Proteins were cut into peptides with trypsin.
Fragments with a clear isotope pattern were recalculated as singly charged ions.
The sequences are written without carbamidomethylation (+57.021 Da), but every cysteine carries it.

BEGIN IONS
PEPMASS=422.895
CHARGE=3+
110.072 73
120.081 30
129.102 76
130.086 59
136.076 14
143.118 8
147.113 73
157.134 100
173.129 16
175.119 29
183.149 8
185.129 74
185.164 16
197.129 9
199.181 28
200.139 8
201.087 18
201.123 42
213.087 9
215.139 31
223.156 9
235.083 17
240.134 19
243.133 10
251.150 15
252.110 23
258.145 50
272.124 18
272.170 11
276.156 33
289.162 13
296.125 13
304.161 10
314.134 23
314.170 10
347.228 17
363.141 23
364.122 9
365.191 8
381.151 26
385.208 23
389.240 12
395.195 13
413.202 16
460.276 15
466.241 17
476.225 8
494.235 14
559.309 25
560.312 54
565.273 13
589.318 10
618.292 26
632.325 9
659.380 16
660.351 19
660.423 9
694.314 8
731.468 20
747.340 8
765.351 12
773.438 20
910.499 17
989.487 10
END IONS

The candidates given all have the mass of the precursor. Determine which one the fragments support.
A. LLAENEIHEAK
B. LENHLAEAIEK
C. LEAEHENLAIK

The answer is LENHLAEAIEK, option B.

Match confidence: 99%
Marked peaks: 147.113 is y1, 276.156 is y2, 389.240 is y3, 460.276 is y4, 589.318 is y5, 660.351 is y6, 773.438 is y7, 910.499 is y8, 243.133 is b2, 494.235 is b4, 304.161 is b5++, 129.102 is y1-H2O, 130.086 is y1-NH3, 258.145 is y2-H2O, 476.225 is b4-H2O, 395.195 is b7-H2O++, 215.139 is a2, 466.241 is a4, 272.124 is internal AEA, 314.170 is internal LAE, 363.141 is internal ENH-H2O, 365.191 is internal NHL, 381.151 is internal ENH, 385.208 is internal LAEA, 110.072 is immonium H